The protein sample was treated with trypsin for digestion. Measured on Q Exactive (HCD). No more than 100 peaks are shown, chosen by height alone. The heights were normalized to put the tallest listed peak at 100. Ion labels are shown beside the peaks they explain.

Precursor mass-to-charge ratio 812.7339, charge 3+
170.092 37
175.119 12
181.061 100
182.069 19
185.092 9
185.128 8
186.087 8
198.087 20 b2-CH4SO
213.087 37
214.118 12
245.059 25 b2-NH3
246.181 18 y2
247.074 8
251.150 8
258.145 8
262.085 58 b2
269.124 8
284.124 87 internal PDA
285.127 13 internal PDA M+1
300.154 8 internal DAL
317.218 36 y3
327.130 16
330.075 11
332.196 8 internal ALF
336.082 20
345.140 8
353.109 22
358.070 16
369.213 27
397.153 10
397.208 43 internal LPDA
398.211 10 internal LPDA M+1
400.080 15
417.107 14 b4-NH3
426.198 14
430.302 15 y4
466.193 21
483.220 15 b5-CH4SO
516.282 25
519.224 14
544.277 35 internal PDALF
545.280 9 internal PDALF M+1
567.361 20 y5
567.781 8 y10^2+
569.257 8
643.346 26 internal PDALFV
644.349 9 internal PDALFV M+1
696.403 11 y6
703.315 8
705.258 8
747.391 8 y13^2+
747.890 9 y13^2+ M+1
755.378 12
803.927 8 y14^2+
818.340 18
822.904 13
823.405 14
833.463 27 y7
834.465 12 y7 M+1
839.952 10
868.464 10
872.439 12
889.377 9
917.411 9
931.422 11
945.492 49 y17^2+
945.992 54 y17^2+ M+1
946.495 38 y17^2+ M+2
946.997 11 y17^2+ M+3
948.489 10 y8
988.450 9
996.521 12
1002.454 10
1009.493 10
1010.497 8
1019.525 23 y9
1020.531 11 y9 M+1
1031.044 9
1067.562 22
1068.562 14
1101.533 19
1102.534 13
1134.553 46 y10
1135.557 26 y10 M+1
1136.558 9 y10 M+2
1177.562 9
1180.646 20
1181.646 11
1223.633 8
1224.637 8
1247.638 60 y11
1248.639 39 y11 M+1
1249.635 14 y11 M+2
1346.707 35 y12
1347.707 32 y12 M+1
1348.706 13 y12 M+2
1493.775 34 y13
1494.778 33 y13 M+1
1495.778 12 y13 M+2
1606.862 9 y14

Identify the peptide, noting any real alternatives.
NM[+15.9949]N[+0.9840]GLPDALFVIDADHEHIAVK (probable, 90%)

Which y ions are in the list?
y2, y3, y4, y5, y6, y7, y8, y9, y10, y11, y12, y13, y14 and y17.

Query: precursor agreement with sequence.
Error +0.3 ppm vs. calculated m/z 812.7336.

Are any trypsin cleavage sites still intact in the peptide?
It has none.